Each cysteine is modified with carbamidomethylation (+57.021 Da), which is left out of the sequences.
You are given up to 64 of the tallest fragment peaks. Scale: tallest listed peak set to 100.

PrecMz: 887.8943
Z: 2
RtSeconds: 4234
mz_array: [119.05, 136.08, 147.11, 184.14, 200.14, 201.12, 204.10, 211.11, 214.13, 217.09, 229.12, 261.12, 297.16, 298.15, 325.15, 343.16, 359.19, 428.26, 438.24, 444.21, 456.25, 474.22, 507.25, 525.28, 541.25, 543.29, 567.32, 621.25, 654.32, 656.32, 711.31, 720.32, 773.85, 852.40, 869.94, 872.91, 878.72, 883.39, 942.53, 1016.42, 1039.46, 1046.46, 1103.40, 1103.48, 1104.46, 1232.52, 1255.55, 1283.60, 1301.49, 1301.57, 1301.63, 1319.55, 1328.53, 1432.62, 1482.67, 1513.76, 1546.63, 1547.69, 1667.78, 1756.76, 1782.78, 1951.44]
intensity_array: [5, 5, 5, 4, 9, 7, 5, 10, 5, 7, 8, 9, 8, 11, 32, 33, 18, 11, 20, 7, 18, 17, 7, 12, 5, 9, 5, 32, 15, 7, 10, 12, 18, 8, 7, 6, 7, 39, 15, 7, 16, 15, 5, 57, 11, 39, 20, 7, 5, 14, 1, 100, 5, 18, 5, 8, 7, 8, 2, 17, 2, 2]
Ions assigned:
* 136.08 = Y immonium
* 147.11 = y1+
* 201.12 = a2+
* 211.11 = b2-H2O+
* 229.12 = b2+
* 325.15 = b3-H2O+
* 343.16 = b3+
* 359.19 = y3+
* 428.26 = a4+
* 438.24 = b4-H2O+
* 444.21 = int NLSE
* 456.25 = b4+
* 474.22 = y4+
* 525.28 = b5-H2O+
* 543.29 = b5+
* 621.25 = y5+
* 654.32 = b6-H2O+
* 720.32 = y6+
* 773.85 = y13++
* 883.39 = y7+
* 1046.46 = y8+
* 1103.48 = y9+
* 1232.52 = y10+
* 1301.57 = b11+
* 1319.55 = y11+
* 1432.62 = y12+
ID: EVNLSEGYYVM(ox)DPDK [99%]
Elemental formula: C77H115N17O29S; Monoisotopic mass: 1773.7767 Da; Precursor error: -1.5 ppm; Share of listed intensity explained: 68%; Observed mass: 1773.774 Da; Order not fixed by the main ion series: E1-V2, P13-D14

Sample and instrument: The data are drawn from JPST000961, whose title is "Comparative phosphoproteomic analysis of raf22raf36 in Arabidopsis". organism=Arabidopsis thaliana. Digestion enzyme: trypsin. Acquired on TripleTOF 5600.